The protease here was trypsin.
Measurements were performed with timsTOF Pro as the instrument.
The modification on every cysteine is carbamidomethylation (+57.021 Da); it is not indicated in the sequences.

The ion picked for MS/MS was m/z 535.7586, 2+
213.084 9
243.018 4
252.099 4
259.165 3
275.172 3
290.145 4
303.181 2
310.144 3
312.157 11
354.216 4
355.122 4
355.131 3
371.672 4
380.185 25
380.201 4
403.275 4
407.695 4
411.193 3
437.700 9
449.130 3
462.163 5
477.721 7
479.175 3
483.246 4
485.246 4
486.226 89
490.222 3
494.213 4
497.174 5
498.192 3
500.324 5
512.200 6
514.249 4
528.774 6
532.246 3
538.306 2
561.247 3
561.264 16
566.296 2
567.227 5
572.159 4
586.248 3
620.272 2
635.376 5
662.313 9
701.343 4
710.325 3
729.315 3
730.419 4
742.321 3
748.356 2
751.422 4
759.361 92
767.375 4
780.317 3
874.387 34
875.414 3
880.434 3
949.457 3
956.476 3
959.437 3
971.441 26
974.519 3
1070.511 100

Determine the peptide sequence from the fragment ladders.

Precursor m/z 535.7586 at 2+ works out to 1069.503 Da neutral mass.

y ladder, starting at 19.018 for water plus a proton, read from the C-terminus:
y2 290.145: +271.127 = a gap that could be D + R
y4 490.222: +200.077 = a gap that could be A + E
y5 561.264: +71.042 = A
y6 662.313: +101.049 = T
y7 759.361: +97.048 = P
y8 874.387: +115.026 = D
y9 971.441: +97.054 = P
Last y ion to whole peptide (MH+): 99.07 = V

b ladder, read from the N-terminal end, beginning with a proton (1.007):
b 312.157: +311.150 = residues left unassigned
b 710.325: +398.168 = residues left unassigned
MH+ - H2O - last b ion: 342.17 = a gap that could be R + W

Joining the ladders at b 710.325 and y 490.222: 129.03 = E
Joining the ladders at b 710.325 and y 290.145: 71.05 = A

Putting the steps together: VPDPTAEA[271.127]. This is not a full sequence.

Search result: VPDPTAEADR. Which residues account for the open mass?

- DR: calculated 271.128, observed 271.127
Total: 1069.504 Da calculated, 1069.503 Da from the precursor.

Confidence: almost certain
Fragment assignments: 290.15 y(2), 312.16 b(3), 371.67 y(7)-NH3 2+, 380.19 y(7) 2+, 437.70 y(8) 2+, 477.72 y(9)-NH3 2+, 486.23 y(9) 2+, 490.22 y(4), 561.26 y(5), 662.31 y(6), 710.33 b(7), 759.36 y(7), 874.39 y(8), 971.44 y(9), 1070.51 precursor